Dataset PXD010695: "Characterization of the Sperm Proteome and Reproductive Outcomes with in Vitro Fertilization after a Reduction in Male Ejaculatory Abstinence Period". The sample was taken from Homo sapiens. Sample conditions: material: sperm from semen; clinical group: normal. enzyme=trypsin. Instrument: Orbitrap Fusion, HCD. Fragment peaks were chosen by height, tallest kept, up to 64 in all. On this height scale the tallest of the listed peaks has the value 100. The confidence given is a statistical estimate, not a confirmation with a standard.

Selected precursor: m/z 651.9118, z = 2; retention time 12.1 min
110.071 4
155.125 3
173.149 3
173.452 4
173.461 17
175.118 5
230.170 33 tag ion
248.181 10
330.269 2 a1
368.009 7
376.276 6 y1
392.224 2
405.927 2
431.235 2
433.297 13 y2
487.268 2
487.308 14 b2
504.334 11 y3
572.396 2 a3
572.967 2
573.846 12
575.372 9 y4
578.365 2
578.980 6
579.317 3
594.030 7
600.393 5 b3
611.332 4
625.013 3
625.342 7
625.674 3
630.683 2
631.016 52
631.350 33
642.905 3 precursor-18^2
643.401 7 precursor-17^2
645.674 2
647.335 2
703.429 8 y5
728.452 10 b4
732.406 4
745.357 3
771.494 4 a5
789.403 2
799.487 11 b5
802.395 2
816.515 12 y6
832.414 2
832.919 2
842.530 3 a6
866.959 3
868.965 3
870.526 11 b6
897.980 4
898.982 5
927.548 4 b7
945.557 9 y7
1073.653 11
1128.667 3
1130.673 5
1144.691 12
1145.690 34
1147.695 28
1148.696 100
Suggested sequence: K[TMT6plex]ELQAAGK[TMT6plex] - good or [TMT6plex]-KELQAAGK[TMT6plex] - speculative
The site of the modification is ambiguous.
PTMs: a TMT 6/10/11-plex tag on K1 and a TMT 6/10/11-plex tag on K8
Molecular formula: C52[13C]8H105N13[15N]2O16
Calculated monoisotopic mass: 1301.8073 Da
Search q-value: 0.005
Measured neutral mass: 1301.809 Da
Order not fixed by the main ion series: none